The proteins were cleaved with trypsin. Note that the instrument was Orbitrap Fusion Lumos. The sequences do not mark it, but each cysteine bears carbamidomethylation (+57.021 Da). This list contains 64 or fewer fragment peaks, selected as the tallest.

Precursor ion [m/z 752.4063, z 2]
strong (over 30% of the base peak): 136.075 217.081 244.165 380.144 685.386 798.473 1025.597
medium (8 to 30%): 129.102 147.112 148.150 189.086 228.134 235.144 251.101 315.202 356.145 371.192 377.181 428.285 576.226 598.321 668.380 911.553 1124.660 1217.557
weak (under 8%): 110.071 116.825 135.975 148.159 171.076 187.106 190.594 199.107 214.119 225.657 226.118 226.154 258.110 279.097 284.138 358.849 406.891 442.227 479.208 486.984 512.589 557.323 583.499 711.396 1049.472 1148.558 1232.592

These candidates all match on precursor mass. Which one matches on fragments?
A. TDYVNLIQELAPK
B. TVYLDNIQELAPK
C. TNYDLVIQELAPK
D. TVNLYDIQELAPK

A, TDYVNLIQELAPK. Matched b and y fragment ions: 13 for A, 7 for B, 7 for C and 7 for D.

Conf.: 0.99
Ions assigned: imm(Y) 136.075; y9 1025.597; y2 244.165; y7 798.473; b3 380.144; b2 217.081; y6 685.386; y3 315.202; internal IQE 371.192; y1-H2O 129.102; b5-NH3 576.226; y8 911.553; a2 189.086; y10 1124.660; y4 428.285; y1 147.112; internal YVN 377.181; internal NL 228.134; internal DY-CO 251.101; y2-H2O 226.154; internal VN 214.119; y5 557.323; b4 479.208; internal DY 279.097; internal QELA 442.227; internal QE 258.110